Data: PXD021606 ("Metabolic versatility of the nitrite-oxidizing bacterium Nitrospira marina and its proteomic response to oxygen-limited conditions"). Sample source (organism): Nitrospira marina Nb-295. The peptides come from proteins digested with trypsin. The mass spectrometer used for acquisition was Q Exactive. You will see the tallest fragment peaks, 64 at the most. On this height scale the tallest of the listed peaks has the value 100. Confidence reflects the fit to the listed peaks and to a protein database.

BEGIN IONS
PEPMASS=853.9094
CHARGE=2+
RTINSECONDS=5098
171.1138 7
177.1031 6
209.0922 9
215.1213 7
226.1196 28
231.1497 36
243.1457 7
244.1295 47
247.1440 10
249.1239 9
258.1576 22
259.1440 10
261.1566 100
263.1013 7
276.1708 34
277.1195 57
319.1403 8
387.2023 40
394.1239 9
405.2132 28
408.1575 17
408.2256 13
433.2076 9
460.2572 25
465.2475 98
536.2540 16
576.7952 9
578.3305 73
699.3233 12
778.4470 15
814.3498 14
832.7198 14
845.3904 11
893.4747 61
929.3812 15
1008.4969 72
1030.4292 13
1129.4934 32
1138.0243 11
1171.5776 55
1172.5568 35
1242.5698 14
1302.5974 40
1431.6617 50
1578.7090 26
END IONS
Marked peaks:
y2	261.1566
y3	408.2256
y4	465.2475
y5	578.3305
y7	778.4470
y8	893.4747
y9	1008.4969
y10	1171.5776
y11	1302.5974
y12	1431.6617
y13	1578.7090
b2	276.1708
b3	405.2132
b4	536.2540
b5	699.3233
b6	814.3498
b7	929.3812
b8	1030.4292
b9	1129.4934
b10	1242.5698
y2-H2O	243.1457
y2-NH3	244.1295
b2-H2O	258.1576
b2-NH3	259.1440
b3-H2O	387.2023
precursor-NH3++	845.3904
int LG	171.1138
int FE-CO	249.1239
int FE	277.1195
int GFN	319.1403
int YN(deam)D	394.1239
int FEM	408.1575
Leading candidate: KFEMYN(deam)DTVLGFNK (99%)
Mods: deamidation on N6
Mass error: +1.2 ppm
Share of listed intensity explained: 83%
Cleavages seen: 12 of 13
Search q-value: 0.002
Protein: Nitrite oxidoreductase beta subunit (nxrB, U6BKS5)
Measured neutral mass: 1705.804 Da